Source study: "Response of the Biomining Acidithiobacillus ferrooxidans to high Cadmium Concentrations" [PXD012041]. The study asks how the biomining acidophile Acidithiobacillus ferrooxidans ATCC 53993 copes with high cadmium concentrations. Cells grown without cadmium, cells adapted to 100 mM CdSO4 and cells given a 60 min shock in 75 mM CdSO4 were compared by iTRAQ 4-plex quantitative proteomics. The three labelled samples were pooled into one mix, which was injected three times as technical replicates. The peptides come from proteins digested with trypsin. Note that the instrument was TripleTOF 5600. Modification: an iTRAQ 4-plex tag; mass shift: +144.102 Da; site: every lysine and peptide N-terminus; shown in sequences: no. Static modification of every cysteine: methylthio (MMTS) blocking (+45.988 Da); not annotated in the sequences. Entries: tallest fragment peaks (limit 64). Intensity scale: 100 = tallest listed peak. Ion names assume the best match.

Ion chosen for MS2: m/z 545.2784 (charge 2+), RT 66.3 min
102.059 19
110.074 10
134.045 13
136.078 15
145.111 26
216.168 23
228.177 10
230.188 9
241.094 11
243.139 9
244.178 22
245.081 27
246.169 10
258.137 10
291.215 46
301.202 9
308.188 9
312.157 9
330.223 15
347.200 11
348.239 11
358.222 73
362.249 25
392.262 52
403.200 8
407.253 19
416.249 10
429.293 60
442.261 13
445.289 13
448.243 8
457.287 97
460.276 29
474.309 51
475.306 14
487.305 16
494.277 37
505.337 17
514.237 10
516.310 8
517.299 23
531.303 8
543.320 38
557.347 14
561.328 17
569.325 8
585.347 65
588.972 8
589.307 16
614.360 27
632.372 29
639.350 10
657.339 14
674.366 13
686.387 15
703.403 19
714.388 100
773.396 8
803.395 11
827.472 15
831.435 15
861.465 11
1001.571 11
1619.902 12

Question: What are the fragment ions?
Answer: y(1) (134.045); b(1) (244.178); y(2)-H2O (245.081); a(2) (330.223); b(2) (358.222); a(3) (429.293); b(3) (457.287); b(4) (585.347); b(5) (714.388); b(6) (827.472)

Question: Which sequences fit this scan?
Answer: VNVQELED
Probability correct: 0.99

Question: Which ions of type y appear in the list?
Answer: y1.

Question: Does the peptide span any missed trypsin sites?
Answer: No missed sites.

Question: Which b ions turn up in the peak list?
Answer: b1, b2, b3, b4, b5 and b6.